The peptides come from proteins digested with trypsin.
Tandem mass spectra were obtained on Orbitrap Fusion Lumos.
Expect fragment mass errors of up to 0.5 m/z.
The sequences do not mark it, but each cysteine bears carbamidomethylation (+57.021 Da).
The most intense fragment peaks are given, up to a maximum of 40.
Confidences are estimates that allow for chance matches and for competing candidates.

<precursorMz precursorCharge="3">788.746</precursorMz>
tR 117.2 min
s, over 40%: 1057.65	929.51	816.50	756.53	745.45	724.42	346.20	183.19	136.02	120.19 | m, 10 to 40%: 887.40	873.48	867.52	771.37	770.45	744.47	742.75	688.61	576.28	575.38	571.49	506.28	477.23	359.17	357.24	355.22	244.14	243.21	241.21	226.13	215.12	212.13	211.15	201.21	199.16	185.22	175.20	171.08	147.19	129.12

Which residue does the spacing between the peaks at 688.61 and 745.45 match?
They sit 56.84 apart, and that matches glycine (G) (residue mass 57.02).

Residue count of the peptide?
23 residues in total.

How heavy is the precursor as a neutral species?
By the relation M = (m/z − 1.00728) × 3, M is 2363.216 Da.

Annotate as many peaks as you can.
346.20 b3; 816.50 y8; 745.45 y7; 929.51 y9; 1057.65 y11; 199.16 b2; 129.12 y1-H2O; 575.38 y5; 147.19 y1; 688.61 y6; 359.17 y3; 171.08 a2; 873.48 b8; 477.23 b4

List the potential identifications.
VVM[Oxidation]MPLDASSLM[Oxidation]GAIAGISELVK
Reliability: strong, 90%
Could also be: VVMM[Oxidation]PLDASSLM[Oxidation]GAIAGISELVK - very weak, 10%
Too few site-determining ions to place the modification firmly.

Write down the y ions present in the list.
y1, y3, y5, y6, y7, y8, y9 and y11.

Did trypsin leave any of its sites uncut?
No, none.

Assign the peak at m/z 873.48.
The ion observed at m/z 873.48 is b8. It represents the first 8 residues (VVMMPLDA), charge 1+.